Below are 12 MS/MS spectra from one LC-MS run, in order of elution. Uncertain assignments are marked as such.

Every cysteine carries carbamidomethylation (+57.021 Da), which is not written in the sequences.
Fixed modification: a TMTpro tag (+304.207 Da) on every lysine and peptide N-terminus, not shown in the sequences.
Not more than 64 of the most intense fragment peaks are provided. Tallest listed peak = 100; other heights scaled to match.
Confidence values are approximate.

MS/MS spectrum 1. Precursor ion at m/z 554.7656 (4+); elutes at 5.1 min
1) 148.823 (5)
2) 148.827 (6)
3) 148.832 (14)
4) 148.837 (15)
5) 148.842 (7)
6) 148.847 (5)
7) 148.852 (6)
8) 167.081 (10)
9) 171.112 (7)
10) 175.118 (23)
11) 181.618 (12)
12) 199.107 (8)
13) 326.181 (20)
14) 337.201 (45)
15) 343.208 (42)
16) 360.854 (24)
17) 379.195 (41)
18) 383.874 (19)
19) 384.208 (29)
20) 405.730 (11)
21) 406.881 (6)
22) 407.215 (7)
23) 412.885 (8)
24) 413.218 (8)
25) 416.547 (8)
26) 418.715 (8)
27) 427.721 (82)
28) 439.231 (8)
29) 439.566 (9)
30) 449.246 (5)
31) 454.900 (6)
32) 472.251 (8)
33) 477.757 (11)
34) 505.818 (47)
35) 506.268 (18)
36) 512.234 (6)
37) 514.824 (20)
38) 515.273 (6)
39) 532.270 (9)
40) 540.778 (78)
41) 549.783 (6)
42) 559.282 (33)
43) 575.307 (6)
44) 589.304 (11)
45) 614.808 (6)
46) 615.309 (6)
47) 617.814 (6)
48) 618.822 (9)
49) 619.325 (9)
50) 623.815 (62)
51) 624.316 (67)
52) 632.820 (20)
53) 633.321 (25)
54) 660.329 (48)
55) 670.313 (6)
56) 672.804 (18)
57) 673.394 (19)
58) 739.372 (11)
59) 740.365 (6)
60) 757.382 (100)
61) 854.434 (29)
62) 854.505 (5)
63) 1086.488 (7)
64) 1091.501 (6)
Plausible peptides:
1) RPDHSGGS[Phospho]PSPPTSEPAR | strong, 85%
2) RPDHSGGSPS[Phospho]PPTSEPAR | very weak, 15%
Positional isomers that this scan does not fully resolve.
Interpreted peaks under the best match: y1+ (175.118) | y3+ (343.208) | y4+ (472.251) | y5+ (559.282) | y6+ (660.329) | y7+ (757.382) | y7++ (379.195) | y8+ (854.434) | y8++ (427.721) | b3+ (673.394) | b3++ (337.201) | b4++ (405.730) | b5++ (449.246) | b6++ (477.757) | b7++ (506.268) | y3-NH3+ (326.181) | y7-H2O+ (739.372) | y8-H2O++ (418.715) | b8-H3PO4++ (540.778) | b9-H3PO4++ (589.304) | b10-H3PO4++ (632.820) | b10-H2O++ (672.804) | int PT-CO (171.112) | int PT (199.107) | int PPTSE (512.234) | b10-H3PO4++ iso1 (633.321)

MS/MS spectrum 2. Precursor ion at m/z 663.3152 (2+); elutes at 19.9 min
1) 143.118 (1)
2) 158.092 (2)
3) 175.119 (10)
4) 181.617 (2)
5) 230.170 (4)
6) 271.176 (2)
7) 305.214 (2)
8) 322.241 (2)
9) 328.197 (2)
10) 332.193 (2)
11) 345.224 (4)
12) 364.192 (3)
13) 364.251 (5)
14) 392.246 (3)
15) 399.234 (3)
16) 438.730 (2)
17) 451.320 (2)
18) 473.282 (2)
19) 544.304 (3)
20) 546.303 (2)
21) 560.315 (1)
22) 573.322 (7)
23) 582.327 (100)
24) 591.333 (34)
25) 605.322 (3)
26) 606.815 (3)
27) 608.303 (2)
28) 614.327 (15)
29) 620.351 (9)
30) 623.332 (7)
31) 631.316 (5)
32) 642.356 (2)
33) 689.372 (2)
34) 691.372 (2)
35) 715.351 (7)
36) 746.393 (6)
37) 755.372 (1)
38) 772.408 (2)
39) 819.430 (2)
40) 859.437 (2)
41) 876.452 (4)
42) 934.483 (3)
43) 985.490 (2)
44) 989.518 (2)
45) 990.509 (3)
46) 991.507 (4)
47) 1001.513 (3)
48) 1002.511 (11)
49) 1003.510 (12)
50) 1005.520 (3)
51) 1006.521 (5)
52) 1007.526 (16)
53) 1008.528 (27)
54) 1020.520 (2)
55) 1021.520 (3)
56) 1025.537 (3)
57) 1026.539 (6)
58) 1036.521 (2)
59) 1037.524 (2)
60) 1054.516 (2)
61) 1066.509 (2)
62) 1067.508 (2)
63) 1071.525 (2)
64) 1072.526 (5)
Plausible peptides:
1) SM[Oxidation]S[Phospho]FQGIR | strong, 90%
Interpreted peaks: y1+ (175.119) | y3+ (345.224) | y4+ (473.282) | y5+ (620.351) | b1+ (392.246) | y1-NH3+ (158.092) | y2-NH3+ (271.176) | y3-NH3+ (328.197) | y6-H3PO4+ (689.372) | b3-H3PO4+ (608.303) | b4-H3PO4+ (755.372) | a1+ (364.251) | parent-H3PO4++ (614.327) | parent-CH4SO++ (631.316) | tag ion (305.214)

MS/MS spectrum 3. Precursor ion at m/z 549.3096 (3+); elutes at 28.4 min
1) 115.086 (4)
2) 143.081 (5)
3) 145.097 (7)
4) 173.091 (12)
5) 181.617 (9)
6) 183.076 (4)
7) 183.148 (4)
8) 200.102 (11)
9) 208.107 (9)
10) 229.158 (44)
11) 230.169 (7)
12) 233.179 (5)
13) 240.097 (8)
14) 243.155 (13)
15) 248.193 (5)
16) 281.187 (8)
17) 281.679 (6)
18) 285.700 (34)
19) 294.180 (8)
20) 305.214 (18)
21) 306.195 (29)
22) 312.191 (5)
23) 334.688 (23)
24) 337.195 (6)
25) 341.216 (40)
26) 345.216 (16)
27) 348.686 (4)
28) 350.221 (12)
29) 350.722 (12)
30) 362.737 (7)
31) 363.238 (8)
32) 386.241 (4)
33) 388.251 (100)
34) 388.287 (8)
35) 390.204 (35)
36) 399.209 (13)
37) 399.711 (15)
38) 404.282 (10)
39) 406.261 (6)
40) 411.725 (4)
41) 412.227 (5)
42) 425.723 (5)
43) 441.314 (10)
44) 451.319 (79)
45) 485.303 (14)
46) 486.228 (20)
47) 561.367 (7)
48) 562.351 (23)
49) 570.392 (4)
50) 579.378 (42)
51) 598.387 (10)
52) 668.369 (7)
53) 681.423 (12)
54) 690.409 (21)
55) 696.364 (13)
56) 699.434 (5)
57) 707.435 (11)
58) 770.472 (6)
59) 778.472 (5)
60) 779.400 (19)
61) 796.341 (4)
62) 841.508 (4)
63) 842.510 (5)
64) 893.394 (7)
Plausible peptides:
1) T[Phospho]PLTAAQQK | very strong, 99%
Interpreted peaks: y1+ (451.319) | y2+ (579.378) | y3+ (707.435) | y4+ (778.472) | b1+ (486.228) | b3+ (696.364) | y2-H2O+ (561.367) | y2-NH3+ (562.351) | y2-NH3++ (281.679) | y3-NH3+ (690.409) | b2-H3PO4+ (485.303) | b3-H3PO4+ (598.387) | b4-H3PO4+ (699.434) | b4-H2O+ (779.400) | b5-H3PO4+ (770.472) | b6-H3PO4+ (841.508) | a3+ (668.369) | int PLT-H2O (294.180) | int PLT (312.191) | tag ion (305.214)

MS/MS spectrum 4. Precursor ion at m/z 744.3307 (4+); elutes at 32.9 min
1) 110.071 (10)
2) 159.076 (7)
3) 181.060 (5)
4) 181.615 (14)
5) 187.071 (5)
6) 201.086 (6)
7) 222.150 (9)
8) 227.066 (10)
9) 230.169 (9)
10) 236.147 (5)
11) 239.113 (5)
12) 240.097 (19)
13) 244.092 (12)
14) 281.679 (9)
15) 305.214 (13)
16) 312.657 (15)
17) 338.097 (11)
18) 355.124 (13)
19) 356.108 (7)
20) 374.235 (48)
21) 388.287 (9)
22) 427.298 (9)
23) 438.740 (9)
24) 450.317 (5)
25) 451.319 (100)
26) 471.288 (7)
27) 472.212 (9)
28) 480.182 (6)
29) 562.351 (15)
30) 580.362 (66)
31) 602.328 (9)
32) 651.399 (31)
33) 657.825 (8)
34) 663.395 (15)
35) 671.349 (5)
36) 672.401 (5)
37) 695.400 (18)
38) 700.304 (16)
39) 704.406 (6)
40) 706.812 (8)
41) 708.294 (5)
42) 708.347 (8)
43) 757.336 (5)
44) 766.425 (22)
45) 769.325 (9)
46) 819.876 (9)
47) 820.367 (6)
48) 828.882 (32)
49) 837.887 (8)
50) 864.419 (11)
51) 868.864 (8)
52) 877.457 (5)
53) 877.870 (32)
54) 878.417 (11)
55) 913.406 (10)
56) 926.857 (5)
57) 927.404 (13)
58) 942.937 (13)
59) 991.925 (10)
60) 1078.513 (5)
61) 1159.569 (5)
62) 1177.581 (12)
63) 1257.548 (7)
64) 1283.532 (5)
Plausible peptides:
1) S[Phospho]PMSTNSSVHTGS[Phospho]DVEQDAEK | strong, 95%
Interpreted peaks: y1+ (451.319) | y2+ (580.362) | y3+ (651.399) | y4+ (766.425) | b1+ (472.212) | b3+ (700.304) | b10++ (706.812) | b11++ (757.336) | b14++ (926.857) | y2-H2O+ (562.351) | y2-H2O++ (281.679) | y5-NH3+ (877.457) | y5-H2O++ (438.740) | b2-H3PO4+ (471.288) | b3-H3PO4+ (602.328) | b4-H2O+ (769.325) | b8-H3PO4+ (1078.513) | b9-H3PO4+ (1177.581) | b9-H2O+ (1257.548) | b10-H3PO4++ (657.825) | b11-H3PO4++ (708.347) | b14-H3PO4++ (877.870) | b15-H3PO4++ (927.404) | b16-H3PO4++ (991.925) | int TG (159.076) | int DA (187.071) | int AE (201.086) | int HT (239.113) | int QD (244.092) | imm. H (110.071) | tag ion (305.214)

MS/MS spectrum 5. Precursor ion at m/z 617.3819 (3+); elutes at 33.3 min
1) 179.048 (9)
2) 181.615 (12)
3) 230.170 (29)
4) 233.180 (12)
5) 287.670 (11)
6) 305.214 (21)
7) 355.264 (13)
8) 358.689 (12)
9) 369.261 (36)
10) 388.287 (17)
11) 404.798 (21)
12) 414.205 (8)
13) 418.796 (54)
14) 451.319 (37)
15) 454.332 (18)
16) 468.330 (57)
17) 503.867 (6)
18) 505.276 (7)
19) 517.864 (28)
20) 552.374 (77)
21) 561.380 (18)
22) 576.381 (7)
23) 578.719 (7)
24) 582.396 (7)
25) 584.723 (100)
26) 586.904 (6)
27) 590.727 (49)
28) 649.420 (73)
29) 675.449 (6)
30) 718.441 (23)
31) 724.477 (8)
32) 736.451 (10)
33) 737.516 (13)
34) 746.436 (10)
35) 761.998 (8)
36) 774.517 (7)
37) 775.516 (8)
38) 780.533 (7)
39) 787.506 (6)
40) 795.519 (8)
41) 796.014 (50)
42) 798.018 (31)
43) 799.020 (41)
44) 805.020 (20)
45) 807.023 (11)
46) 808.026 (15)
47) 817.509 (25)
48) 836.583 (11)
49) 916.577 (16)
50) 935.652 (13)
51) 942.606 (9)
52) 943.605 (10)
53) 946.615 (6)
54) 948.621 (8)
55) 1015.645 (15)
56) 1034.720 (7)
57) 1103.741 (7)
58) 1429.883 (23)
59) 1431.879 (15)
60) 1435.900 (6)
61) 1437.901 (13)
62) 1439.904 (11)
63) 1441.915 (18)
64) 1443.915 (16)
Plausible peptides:
1) KVVVS[Phospho]PTK | very strong, 99%
Interpreted peaks: y1+ (451.319) | y3+ (649.420) | b1+ (737.516) | b1++ (369.261) | b2+ (836.583) | b2++ (418.796) | b3+ (935.652) | b3++ (468.330) | b4+ (1034.720) | b4++ (517.864) | y4-H3PO4+ (718.441) | y5-H3PO4+ (817.509) | y6-H3PO4+ (916.577) | y7-H3PO4+ (1015.645) | b5-H3PO4+ (1103.741) | parent-H3PO4+++ (584.723) | tag ion (305.214)

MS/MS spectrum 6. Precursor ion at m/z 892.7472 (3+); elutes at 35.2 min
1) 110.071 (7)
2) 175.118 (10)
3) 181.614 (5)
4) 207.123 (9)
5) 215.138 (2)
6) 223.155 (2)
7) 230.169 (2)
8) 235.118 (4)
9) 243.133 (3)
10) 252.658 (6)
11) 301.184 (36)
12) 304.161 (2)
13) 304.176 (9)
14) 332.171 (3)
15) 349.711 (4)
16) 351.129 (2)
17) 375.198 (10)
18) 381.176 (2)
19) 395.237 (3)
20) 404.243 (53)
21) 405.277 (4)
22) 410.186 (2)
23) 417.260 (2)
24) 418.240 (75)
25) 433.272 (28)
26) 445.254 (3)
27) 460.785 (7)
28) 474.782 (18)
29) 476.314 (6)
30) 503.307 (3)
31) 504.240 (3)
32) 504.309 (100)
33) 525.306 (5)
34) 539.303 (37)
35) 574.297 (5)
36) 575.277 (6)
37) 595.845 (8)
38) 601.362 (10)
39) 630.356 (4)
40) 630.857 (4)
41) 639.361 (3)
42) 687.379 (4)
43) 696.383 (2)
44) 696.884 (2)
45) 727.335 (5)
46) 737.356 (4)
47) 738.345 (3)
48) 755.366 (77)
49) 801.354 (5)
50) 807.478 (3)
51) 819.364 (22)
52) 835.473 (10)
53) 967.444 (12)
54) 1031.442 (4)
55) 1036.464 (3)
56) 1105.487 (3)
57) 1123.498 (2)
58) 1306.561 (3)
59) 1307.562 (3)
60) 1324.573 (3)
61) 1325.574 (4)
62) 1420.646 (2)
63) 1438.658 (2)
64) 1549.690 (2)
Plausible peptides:
1) QAPPHIELSNSS[Phospho]PDPM[Oxidation]AEAER | moderate, 70%
2) QAPPHIELSNS[Phospho]SPDPM[Oxidation]AEAER | very weak, 15%
3) QAPPHIELS[Phospho]NSSPDPM[Oxidation]AEAER | very weak, 10%
Positional isomers that this scan does not fully resolve.
Interpreted peaks under the best match: y1+ (175.118) | y2+ (304.161) | y3+ (375.198) | y4+ (504.240) | y5+ (575.277) | y7+ (819.364) | y7++ (410.186) | y9+ (1031.442) | b1+ (433.272) | b2+ (504.309) | b3+ (601.362) | b5+ (835.473) | b5++ (418.240) | b6++ (474.782) | b7++ (539.303) | b8++ (595.845) | b9++ (639.361) | b10++ (696.383) | y7-CH4SO+ (755.366) | y7-H2O+ (801.354) | y9-CH4SO+ (967.444) | b9-H2O++ (630.356) | b10-H2O++ (687.379) | a1+ (405.277) | a2+ (476.314) | a5+ (807.478) | int PH-CO (207.123) | int IE-CO (215.138) | int PH (235.118) | int IE (243.133) | int PPH (332.171) | int PPHI (445.254) | int PPHIE (574.297) | imm. H (110.071) | b9-H2O++ iso1 (630.857) | b10++ iso1 (696.884)

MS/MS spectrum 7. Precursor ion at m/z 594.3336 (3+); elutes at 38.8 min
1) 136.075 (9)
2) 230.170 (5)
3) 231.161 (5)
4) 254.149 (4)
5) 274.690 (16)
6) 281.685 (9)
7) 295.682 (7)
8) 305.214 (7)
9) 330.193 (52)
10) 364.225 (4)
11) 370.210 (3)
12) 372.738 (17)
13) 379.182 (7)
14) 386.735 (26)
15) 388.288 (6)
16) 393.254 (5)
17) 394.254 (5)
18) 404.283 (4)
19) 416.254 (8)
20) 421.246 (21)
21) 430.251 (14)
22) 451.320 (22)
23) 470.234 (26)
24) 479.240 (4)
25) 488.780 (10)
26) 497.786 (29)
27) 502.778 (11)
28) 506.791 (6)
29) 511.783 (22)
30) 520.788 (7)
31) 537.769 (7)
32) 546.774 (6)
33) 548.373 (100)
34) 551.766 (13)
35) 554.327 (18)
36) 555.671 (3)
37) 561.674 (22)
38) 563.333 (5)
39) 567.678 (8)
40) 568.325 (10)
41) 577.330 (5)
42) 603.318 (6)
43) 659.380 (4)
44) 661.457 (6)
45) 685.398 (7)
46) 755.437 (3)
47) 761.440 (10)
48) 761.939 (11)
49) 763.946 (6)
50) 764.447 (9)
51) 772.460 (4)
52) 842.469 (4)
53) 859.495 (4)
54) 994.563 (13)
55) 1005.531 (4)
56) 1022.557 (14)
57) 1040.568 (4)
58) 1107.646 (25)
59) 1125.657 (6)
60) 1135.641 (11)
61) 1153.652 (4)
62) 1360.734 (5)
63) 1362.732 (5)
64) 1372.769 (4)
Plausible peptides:
1) RES[Phospho]LSYIPK | very strong, 99%
Interpreted peaks: y1+ (451.320) | y2+ (548.373) | y2++ (274.690) | y3+ (661.457) | b1++ (231.161) | b2++ (295.682) | b3++ (379.182) | b5++ (479.240) | b3-H3PO4+ (659.380) | b3-H3PO4++ (330.193) | b4-H3PO4+ (772.460) | b4-H3PO4++ (386.735) | b5-H3PO4+ (859.495) | b5-H3PO4++ (430.251) | b5-H2O++ (470.234) | b6-H3PO4+ (1022.557) | b6-H3PO4++ (511.783) | b6-H2O++ (551.766) | b7-H3PO4+ (1135.641) | b7-H3PO4++ (568.325) | parent-H3PO4+++ (561.674) | imm. Y (136.075) | tag ion (305.214)

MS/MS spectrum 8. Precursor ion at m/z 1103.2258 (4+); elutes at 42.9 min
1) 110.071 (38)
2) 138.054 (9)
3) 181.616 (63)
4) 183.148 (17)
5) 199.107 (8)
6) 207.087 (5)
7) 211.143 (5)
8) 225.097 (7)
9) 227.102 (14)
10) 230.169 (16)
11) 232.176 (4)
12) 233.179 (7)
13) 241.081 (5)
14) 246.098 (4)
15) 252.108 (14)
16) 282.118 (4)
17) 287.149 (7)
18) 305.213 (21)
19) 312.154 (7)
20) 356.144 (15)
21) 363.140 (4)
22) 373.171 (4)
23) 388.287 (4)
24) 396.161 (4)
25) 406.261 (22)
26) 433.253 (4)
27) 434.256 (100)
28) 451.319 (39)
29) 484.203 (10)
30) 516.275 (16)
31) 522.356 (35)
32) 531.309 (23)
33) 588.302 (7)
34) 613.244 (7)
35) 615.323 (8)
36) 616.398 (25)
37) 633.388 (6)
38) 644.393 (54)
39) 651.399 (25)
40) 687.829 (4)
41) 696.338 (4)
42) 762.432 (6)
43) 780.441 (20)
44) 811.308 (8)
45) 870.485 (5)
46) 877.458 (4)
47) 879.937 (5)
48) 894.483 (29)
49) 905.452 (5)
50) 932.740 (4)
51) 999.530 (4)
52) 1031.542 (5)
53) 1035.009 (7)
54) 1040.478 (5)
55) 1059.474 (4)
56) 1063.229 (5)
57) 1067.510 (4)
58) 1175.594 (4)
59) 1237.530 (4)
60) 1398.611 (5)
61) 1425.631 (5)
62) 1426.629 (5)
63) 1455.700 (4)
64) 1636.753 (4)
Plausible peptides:
1) EPIPEEQEM[Oxidation]DFRPVDEGEECS[Phospho]DSEGSHNEEAK | moderate, 80%
2) EPIPEEQEM[Oxidation]DFRPVDEGEECSDS[Phospho]EGSHNEEAK | very weak, 10%
Positional isomers that this scan does not fully resolve.
Interpreted peaks under the best match: y1+ (451.319) | y2+ (522.356) | y3+ (651.399) | y4+ (780.441) | y5+ (894.483) | y6+ (1031.542) | y6++ (516.275) | y8+ (1175.594) | y8++ (588.302) | y10++ (696.338) | b1+ (434.256) | b2+ (531.309) | b3+ (644.393) | b5+ (870.485) | b6+ (999.530) | y3-H2O+ (633.388) | y4-H2O+ (762.432) | y5-NH3+ (877.458) | y10-NH3++ (687.829) | a1+ (406.261) | a3+ (616.398) | int PI-CO (183.148) | int PE-CO (199.107) | int SH-H2O (207.087) | int PI (211.143) | int SH (225.097) | int PE (227.102) | int HN (252.108) | int GSH (282.118) | int PVD (312.154) | int PEE (356.144) | int GSHN (396.161) | int PEEQ (484.203) | int PEEQE (613.244) | imm. H (110.071) | tag ion (305.213)

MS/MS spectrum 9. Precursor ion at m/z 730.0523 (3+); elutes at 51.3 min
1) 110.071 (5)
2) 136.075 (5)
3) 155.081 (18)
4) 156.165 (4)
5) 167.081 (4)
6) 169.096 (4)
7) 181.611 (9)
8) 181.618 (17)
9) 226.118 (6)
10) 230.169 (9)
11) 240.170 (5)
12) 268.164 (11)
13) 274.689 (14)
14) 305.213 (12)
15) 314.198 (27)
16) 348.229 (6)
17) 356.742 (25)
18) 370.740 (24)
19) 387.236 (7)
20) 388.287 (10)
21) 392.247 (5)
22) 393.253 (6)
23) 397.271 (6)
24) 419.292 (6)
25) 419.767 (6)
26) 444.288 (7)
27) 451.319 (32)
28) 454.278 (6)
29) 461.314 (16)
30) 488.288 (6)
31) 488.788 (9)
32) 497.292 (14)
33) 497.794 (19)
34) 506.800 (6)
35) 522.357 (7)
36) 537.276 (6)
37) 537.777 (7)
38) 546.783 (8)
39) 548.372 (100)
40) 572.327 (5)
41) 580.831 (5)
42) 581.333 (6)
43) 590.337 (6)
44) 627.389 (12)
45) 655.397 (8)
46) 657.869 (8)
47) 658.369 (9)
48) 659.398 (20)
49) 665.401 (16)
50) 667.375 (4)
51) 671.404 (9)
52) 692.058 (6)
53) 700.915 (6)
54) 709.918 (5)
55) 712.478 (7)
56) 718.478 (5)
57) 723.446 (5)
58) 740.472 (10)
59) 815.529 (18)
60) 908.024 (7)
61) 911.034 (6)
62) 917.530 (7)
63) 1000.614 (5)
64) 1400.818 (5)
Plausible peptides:
1) RPS[Phospho]LPSS[Phospho]PSPGLPK | weak, 50%
2) RPS[Phospho]LPSSPS[Phospho]PGLPK | very weak, 30%
3) RPS[Phospho]LPS[Phospho]SPSPGLPK | very weak, 15%
Positional isomers that this scan does not fully resolve.
Interpreted peaks under the best match: y1+ (451.319) | y2+ (548.372) | y2++ (274.689) | y4+ (718.478) | y5+ (815.529) | b1+ (461.314) | b3-H3PO4+ (627.389) | b3-H3PO4++ (314.198) | b4-H3PO4+ (740.472) | b4-H3PO4++ (370.740) | int PGL (268.164) | tag ion (305.213)

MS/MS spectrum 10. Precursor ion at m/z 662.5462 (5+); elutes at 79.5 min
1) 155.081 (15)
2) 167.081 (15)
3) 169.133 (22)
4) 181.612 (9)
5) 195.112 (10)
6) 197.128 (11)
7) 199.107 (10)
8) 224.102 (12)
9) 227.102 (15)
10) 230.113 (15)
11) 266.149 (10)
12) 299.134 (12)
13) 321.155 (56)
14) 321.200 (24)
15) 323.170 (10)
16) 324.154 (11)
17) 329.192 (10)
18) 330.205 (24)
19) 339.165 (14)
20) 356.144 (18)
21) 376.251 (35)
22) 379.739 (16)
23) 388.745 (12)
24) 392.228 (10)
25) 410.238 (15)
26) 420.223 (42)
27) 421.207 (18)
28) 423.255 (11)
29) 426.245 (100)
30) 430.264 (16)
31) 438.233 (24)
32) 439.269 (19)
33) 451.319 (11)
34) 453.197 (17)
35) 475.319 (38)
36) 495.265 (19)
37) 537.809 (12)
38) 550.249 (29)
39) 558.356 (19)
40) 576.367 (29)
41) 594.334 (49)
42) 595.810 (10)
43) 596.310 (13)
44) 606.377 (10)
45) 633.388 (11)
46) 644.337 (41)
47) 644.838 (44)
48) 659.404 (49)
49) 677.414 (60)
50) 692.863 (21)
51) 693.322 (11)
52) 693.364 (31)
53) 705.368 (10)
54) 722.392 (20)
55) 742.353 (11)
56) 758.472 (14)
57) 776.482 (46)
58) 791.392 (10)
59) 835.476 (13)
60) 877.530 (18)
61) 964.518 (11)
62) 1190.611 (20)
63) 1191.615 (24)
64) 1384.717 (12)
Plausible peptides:
1) AVTTVTQSTPVPGPSVPPPEELQVS[Phospho]PGPR | very strong, 99%
Interpreted peaks: y3+ (329.192) | y4+ (426.245) | y12++ (693.322) | y14++ (791.392) | b1+ (376.251) | b2+ (475.319) | b3+ (576.367) | b4+ (677.414) | b5+ (776.482) | b6+ (877.530) | y5-H3PO4+ (495.265) | y6-H3PO4+ (594.334) | y7-H3PO4+ (722.392) | y8-H3PO4+ (835.476) | y9-H3PO4+ (964.518) | y11-H3PO4+ (1190.611) | y11-H3PO4++ (595.810) | y12-H3PO4++ (644.337) | y13-H3PO4+ (1384.717) | y13-H3PO4++ (692.863) | b3-H2O+ (558.356) | b4-H2O+ (659.404) | b5-H2O+ (758.472) | int PG (155.081) | int PV-CO (169.133) | int PP (195.112) | int PV (197.128) | int TP (199.107) | int PE (227.102) | int TQ (230.113) | int PPE (324.154) | int PGPS (339.165) | int PEE (356.144) | int PPPE (421.207) | int PGPSV (438.233) | int PPEE (453.197) | int PPPEE (550.249) | y11-H3PO4++ iso1 (596.310) | y12-H3PO4++ iso1 (644.838) | y13-H3PO4++ iso1 (693.364) | y11-H3PO4+ iso1 (1191.615)

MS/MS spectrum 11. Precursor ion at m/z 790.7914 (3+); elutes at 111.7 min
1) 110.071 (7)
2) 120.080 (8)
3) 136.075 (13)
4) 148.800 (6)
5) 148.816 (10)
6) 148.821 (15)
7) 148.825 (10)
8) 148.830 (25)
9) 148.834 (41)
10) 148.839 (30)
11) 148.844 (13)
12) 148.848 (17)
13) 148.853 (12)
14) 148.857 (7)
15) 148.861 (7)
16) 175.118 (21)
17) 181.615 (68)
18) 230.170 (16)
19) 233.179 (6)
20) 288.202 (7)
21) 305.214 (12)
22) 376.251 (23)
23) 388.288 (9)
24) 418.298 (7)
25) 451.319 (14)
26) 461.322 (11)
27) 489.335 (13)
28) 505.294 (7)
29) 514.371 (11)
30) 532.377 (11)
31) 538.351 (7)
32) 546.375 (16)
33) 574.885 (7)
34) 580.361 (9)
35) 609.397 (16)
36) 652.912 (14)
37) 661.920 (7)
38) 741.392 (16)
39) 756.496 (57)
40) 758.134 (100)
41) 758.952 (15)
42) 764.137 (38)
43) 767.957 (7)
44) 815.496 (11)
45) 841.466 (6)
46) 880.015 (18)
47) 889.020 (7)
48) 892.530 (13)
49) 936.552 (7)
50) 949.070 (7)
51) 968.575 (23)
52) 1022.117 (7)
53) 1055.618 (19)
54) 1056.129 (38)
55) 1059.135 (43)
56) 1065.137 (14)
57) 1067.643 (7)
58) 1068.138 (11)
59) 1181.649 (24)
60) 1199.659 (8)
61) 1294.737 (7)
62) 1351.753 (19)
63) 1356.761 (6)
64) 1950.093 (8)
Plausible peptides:
1) ALKGLGS[Phospho]SPDLELLLR | strong, 95%
Interpreted peaks: y1+ (175.118) | y2+ (288.202) | y4+ (514.371) | y6+ (756.496) | y8+ (968.575) | y9+ (1055.618) | b1+ (376.251) | b2+ (489.335) | b3++ (461.322) | b5++ (546.375) | b6++ (574.885) | y11-H3PO4+ (1181.649) | y12-H3PO4+ (1294.737) | y13-H3PO4+ (1351.753) | y14-H3PO4++ (892.530) | y15-H3PO4++ (949.070) | b7-H3PO4++ (609.397) | b8-H3PO4++ (652.912) | b10-H3PO4++ (758.952) | b11-H3PO4++ (815.496) | b12-H3PO4++ (880.015) | b13-H3PO4++ (936.552) | parent-H3PO4+++ (758.134) | tag ion (305.214)

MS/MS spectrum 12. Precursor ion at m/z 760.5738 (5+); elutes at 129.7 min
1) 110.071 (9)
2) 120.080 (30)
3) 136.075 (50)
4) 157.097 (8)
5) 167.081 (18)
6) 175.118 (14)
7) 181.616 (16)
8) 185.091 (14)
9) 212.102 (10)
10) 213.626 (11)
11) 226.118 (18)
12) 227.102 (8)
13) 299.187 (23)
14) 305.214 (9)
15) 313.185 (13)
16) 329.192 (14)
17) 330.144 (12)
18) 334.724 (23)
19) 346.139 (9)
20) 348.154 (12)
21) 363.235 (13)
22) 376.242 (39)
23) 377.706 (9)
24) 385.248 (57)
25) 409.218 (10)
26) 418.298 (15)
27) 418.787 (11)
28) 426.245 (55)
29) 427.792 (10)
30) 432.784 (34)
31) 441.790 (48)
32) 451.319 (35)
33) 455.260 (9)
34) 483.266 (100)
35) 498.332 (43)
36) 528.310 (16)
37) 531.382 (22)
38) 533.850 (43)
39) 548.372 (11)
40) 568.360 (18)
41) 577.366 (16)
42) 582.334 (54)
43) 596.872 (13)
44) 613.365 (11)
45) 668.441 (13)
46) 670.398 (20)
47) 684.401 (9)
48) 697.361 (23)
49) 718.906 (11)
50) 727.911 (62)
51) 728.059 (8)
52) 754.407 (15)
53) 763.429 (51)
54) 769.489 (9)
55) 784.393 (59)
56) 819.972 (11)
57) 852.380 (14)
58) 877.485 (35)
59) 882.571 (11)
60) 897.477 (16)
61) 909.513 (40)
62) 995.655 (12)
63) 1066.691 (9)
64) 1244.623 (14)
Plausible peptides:
1) ILHTLLASGEDALDFTQES[Phospho]EPSYISDVGPPGR | moderate, 75%
2) ILHTLLASGEDALDFT[Phospho]QESEPSYISDVGPPGR | very weak, 20%
Positional isomers that this scan does not fully resolve.
Interpreted peaks under the best match: y1+ (175.118) | y3+ (329.192) | y4+ (426.245) | y4++ (213.626) | y5+ (483.266) | y6+ (582.334) | y7+ (697.361) | y8+ (784.393) | y9+ (897.477) | y12+ (1244.623) | b1+ (418.298) | b2+ (531.382) | b3+ (668.441) | b3++ (334.724) | b4+ (769.489) | b4++ (385.248) | b5+ (882.571) | b5++ (441.790) | b6+ (995.655) | b6++ (498.332) | b7+ (1066.691) | b7++ (533.850) | b8++ (577.366) | b10++ (670.398) | b11++ (727.911) | b12++ (763.429) | b13++ (819.972) | b14++ (877.485) | y4-NH3+ (409.218) | b4-H2O++ (376.242) | b5-H2O++ (432.784) | b8-H2O++ (568.360) | b9-H2O++ (596.872) | b11-H2O++ (718.906) | int VG (157.097) | int PS-H2O (167.081) | int PS (185.091) | int EP (227.102) | int PSY-H2O (330.144) | int PSY (348.154) | imm. H (110.071) | imm. F (120.080) | imm. Y (136.075) | tag ion (305.214)

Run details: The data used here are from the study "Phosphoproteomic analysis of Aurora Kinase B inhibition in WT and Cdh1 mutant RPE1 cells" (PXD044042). Biological source: Homo sapiens. Urea lysis, reduction/alkylation, LysC/trypsin digestion, TMT16 labelling, pooling, Fe-NTA phosphopeptide enrichment, StageTip desalting; hrMS2 on Orbitrap Eclipse (flow-through fractionated by basic reverse phase for RTS-SPS-MS3). The sample: strain: RPE1; material: cells; tmt mix: wild type and Cdh1 mutant, barasertib and untreated. The proteins underwent trypsin digestion. Instrument: Orbitrap Eclipse; fragmentation: HCD.